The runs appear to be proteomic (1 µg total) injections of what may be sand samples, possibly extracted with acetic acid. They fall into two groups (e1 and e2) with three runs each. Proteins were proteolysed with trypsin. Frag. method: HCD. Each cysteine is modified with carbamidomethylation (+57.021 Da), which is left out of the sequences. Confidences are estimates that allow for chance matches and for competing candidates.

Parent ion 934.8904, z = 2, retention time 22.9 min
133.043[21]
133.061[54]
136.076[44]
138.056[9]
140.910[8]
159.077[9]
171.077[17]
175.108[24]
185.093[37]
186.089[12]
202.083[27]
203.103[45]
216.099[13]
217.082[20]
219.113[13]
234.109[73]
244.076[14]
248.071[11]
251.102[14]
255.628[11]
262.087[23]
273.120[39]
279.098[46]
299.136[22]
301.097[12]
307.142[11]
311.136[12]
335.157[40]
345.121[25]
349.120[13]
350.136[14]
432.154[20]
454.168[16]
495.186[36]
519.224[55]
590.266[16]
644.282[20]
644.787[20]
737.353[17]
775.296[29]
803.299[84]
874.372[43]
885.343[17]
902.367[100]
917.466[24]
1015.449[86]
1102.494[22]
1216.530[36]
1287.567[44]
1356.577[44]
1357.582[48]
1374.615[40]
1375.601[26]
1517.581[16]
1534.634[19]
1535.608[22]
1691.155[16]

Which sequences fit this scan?
YDASNDHVISNASCTTN [0.99]

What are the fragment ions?
133.061 -> y1, 234.109 -> y2, 335.157 -> y3, 495.186 -> y4, 279.098 -> b2, 350.136 -> b3, 803.299 -> b7, 902.367 -> b8, 1015.449 -> b9, 1102.494 -> b10, 1216.530 -> b11, 1287.567 -> b12, 644.282 -> b12^2, 1374.615 -> b13, 1534.634 -> b14, 216.099 -> y2-H2O, 217.082 -> y2-NH3, 885.343 -> b8-NH3, 1356.577 -> b13-H2O, 1357.582 -> b13-NH3, 1517.581 -> b14-NH3, 251.102 -> a2, 874.372 -> a8, 159.077 -> AS internal, 175.108 -> TT-CO internal, 185.093 -> TT-H2O internal, 186.089 -> NA internal, 202.083 -> SN internal, 203.103 -> TT internal, 244.076 -> CT-H2O internal, 248.071 -> SC internal, 262.087 -> CT internal, 273.120 -> ASN internal, 349.120 -> SCT internal, 454.168 -> SNDH internal, 133.043 -> C(cam) immonium, 136.076 -> Y immonium, 644.787 -> b12^2+i

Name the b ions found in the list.
b2, b3, b7, b8, b9, b10, b11, b12, b13 and b14.